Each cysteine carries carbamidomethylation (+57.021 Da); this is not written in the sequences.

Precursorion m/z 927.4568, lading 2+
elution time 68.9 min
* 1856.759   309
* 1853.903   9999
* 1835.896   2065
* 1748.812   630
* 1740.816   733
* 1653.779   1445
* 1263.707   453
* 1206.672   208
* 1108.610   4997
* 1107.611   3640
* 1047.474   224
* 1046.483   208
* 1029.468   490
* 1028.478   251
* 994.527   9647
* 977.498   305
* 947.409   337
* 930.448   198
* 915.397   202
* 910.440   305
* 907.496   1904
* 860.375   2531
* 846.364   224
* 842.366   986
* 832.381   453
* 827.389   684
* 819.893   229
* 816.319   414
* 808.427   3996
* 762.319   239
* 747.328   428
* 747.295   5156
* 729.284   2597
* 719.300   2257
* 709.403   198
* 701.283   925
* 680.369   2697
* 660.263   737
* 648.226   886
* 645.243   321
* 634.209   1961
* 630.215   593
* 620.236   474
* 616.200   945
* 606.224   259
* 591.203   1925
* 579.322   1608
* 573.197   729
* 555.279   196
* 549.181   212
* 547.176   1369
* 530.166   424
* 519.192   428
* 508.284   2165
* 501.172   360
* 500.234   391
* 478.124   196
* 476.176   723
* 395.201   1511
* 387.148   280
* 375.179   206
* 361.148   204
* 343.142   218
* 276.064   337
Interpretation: LSCDDGVISVQTALYGR - confident
Elemental formula: C78H128N22O28S; Intensity explained: 81%; Bond coverage: 14 of 16; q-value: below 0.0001
Peak assignments: 276.064 [int(CD)]; 343.142 [b3-H2O]; 361.148 [b3]; 387.148 [int(DDGV)]; 395.201 [y3]; 476.176 [b4]; 478.124 [int(SCDD)]; 508.284 [y4]; 573.197 [b5-H2O]; 579.322 [y5]; 591.203 [b5]; 630.215 [b6-H2O]; 648.226 [b6]; 680.369 [y6]; 719.300 [a7]; 729.284 [b7-H2O]; 747.295 [b7]; 808.427 [y7]; 827.389 [y15++]; 832.381 [a8]; 842.366 [b8-H2O]; 860.375 [b8]; 907.496 [y8]; 947.409 [b9]; 977.498 [y9-NH3]; 994.527 [y9]; 1028.478 [b10-H2O]; 1046.483 [b10]; 1107.611 [y10]; 1108.610 [y10 13C]; 1206.672 [y11]; 1263.707 [y12]; 1653.779 [y15]; 1740.816 [y16]; 1853.903 [precursor]

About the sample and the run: Cleaved with trypsin. Instrument for these spectra: timsTOF Pro.